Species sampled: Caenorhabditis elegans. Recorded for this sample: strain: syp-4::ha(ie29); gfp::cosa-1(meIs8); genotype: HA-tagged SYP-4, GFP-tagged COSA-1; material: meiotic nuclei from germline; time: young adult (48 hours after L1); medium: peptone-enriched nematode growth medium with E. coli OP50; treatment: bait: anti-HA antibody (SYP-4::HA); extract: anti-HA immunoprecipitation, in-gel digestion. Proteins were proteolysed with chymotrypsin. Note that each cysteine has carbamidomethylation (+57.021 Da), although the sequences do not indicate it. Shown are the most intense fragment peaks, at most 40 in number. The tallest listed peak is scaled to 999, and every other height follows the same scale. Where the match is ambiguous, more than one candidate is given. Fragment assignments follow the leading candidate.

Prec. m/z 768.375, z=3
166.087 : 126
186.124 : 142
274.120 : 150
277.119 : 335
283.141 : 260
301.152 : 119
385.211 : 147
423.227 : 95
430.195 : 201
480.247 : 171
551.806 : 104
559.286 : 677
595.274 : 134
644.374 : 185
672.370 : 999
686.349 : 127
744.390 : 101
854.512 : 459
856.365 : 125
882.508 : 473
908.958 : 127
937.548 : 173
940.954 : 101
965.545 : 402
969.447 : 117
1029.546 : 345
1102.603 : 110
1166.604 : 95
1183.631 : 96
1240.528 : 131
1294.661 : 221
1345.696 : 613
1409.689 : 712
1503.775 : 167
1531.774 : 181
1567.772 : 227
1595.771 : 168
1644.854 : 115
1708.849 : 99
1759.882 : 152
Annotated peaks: 672.37 is b(6); 1409.69 is b(12); 559.29 is b(5); 1345.70 is b(12)-CH4SO; 882.51 is b(8); 854.51 is a(8); 965.55 is b(9)-CH4SO; 1029.55 is b(9); 277.12 is y(2)-H2O; 1567.77 is a(13); 1294.66 is b(11); 430.20 is N(+0.98)GKE internal; 644.37 is a(6); 1531.77 is b(13)-CH4SO; 480.25 is y(4); 1595.77 is b(13); 1759.88 is b(15)-CH4SO; 385.21 is b(7)²⁺; 186.12 is GK internal; 595.27 is y(5); 166.09 is y(1); 301.15 is N(+0.98)GK internal; 1644.85 is b(14)-CH4SO; 1102.60 is b(10)-CH4SO; 940.95 is b(16)²⁺; 1708.85 is b(14); 423.23 is y(3); 1166.60 is b(10)
Shortlist:
1. RSVSELPIM(+15.99)HQDWLN(+0.98)GKEF [very strong]
Modifications: oxidation on M9 and deamidation on N15
Formula: C102H155N27O32S
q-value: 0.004
Neutral mass: 2302.103 Da
Stretches of unproven order: R1-E5, K17-E18